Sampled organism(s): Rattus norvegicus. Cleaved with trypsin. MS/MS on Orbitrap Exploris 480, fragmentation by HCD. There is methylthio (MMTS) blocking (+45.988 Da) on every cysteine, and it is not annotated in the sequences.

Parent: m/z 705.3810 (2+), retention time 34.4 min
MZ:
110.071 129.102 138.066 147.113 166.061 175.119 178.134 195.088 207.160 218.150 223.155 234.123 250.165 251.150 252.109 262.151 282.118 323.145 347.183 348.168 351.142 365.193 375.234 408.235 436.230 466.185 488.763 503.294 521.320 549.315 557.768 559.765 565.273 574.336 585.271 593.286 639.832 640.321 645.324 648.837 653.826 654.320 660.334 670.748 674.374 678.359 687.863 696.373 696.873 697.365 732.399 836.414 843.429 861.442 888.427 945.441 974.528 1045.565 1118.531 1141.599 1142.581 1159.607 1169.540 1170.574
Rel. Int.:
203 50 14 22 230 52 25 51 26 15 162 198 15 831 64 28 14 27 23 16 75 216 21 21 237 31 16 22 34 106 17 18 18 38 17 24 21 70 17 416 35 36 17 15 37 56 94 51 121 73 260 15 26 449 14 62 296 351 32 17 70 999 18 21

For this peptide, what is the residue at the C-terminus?
Arginine, i.e. R.

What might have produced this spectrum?
#1 LHNAIEGTAQLSR [0.99]

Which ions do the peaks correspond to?
175.119 (y1 +R) | 262.151 (y2 +S) | 375.234 (y3 +L) | 503.294 (y4 +Q) | 574.336 (y5 +A) | 732.399 (y7 +GT) | 861.442 (y8 +E) | 974.528 (y9 +I) | 1045.565 (y10 +A) | 1159.607 (y11 +N) | 648.837 (y12 2+ +H) | 251.150 (b2 +LH) | 365.193 (b3 +N) | 436.230 (b4 +A) | 549.315 (b5 +I) | 678.359 (b6 +E) | 843.429 (y8-H2O) | 1141.599 (y11-H2O) | 1142.581 (y11-NH3) | 639.832 (y12-H2O 2+) | 640.321 (y12-NH3 2+) | 347.183 (b3-H2O) | 348.168 (b3-NH3) | 223.155 (a2) | 408.235 (a4) | 521.320 (a5) | 696.373 (parent-H2O 2+) | 252.109 (int. HN) | 323.145 (int. HNA) | 110.071 (imm(H))

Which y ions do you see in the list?
y1, y2, y3, y4, y5, y7, y8, y9, y10, y11 and y12.

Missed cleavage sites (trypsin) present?
Count: 0.